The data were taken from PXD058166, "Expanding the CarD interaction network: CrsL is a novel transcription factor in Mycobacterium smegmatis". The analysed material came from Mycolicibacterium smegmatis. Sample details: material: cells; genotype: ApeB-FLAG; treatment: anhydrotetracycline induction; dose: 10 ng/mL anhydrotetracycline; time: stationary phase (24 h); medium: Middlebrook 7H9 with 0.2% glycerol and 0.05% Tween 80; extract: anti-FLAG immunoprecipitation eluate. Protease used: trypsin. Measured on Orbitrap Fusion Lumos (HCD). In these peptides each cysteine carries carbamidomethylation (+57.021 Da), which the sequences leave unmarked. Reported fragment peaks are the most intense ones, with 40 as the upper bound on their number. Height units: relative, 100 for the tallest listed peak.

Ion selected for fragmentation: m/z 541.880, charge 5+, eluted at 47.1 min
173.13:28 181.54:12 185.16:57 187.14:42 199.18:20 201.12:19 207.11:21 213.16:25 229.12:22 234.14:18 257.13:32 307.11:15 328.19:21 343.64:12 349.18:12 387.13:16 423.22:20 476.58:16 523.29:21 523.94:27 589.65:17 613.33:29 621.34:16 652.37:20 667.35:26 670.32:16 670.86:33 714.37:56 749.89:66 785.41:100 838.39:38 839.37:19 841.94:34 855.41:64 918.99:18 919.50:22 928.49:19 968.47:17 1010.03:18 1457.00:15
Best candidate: VLDMASAYATLAASGVYHKPHFVEK (prob. 90%)
Calculated monoisotopic mass: 2704.3683 Da
Backbone bonds with an ion: 7 of 24
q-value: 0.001
Source protein: Penicillin-binding protein 1A (ponA1, A0R7G2)
Organism: Mycolicibacterium smegmatis
Observed mass: 2704.364 Da
Stretches of unproven order: V1-L2, M4-T10, G15-K25
Peaks accounted for: 185.16 is a2; 201.12 is internal LD-CO; 213.16 is b2; 229.12 is internal LD; 328.19 is b3; 476.58 is y12^3+; 523.94 is y14^3+; 670.32 is b7-H2O; 670.86 is y11^2+; 714.37 is y12^2+; 749.89 is y13^2+; 785.41 is y14^2+; 841.94 is y15^2+; 918.99 is y17-H2O^2+